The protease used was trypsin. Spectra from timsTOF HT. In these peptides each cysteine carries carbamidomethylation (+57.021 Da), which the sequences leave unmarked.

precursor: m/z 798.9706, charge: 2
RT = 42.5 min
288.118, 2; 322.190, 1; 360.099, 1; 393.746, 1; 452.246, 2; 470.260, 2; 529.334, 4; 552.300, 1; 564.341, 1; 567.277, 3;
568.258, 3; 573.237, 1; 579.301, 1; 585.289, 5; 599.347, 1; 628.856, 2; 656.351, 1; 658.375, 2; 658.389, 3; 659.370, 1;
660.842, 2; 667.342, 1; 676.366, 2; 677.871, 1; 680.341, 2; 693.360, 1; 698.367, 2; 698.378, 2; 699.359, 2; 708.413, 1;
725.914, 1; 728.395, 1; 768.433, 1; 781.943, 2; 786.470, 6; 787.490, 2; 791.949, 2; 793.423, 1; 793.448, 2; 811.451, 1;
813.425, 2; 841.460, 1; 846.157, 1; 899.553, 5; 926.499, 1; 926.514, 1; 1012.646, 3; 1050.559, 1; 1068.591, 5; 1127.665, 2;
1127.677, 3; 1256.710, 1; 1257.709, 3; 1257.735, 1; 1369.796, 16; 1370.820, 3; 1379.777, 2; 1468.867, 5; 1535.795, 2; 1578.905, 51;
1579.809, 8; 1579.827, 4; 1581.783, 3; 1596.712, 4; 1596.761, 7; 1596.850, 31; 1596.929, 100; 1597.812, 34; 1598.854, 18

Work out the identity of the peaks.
{"529.334": "y5", "658.375": "y6", "786.470": "y7", "899.553": "y8", "1012.646": "y9", "1127.665": "y10", "564.341": "y10 2+", "1256.710": "y11", "628.856": "y11 2+", "1369.796": "y12", "1468.867": "y13", "470.260": "b4", "585.289": "b5", "698.367": "b6", "811.451": "b7", "1068.591": "b9", "1379.777": "b12", "725.914": "b13 2+", "452.246": "b4-H2O", "567.277": "b5-H2O", "568.258": "b5-NH3", "793.448": "b7-H2O", "1596.929": "prec"}

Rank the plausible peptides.
QVIEDLIKEPTLAK
Conf.: 99%

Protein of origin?
Endonuclease (D1632_03210, A0A3M7LHG1), residues 147 to 160.

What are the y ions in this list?
y5, y6, y7, y8, y9, y10, y11, y12 and y13.